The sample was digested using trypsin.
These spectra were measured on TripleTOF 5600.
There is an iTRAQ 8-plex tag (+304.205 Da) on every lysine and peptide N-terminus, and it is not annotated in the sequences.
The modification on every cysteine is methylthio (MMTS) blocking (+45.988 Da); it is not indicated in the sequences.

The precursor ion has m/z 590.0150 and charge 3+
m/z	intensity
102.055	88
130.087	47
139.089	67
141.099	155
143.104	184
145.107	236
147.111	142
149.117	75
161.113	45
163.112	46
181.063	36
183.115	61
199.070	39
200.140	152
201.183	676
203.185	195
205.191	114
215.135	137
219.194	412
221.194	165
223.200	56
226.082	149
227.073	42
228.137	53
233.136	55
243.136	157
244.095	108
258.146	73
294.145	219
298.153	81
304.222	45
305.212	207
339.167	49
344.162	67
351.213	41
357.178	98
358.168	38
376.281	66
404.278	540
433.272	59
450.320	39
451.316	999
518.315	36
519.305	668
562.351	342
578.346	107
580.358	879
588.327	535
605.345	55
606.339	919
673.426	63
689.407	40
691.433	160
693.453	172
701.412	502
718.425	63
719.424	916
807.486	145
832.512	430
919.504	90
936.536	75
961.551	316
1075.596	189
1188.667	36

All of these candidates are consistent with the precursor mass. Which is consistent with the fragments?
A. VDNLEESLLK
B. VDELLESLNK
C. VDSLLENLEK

C = VDSLLENLEK. Ion types: b and y; matched: 3 for A, 3 for B and 13 for C.

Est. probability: 99%
Assigned peaks: y(1) 451.316, y(2) 580.358, y(3) 693.453, y(4) 807.486, y(5) 936.536, b(1) 404.278, b(2) 519.305, b(3) 606.339, b(4) 719.424, b(5) 832.512, b(6) 961.551, b(7) 1075.596, b(8) 1188.667, y(2)-H2O 562.351, y(5)-NH3 919.504, b(3)-H2O 588.327, b(4)-H2O 701.412, a(1) 376.281, a(3) 578.346, internal-EN-H2O 226.082, internal-LE 243.136, internal-EN 244.095, internal-LEN-H2O 339.167, internal-LEN 357.178, Imm-E 102.055, intact tag 305.212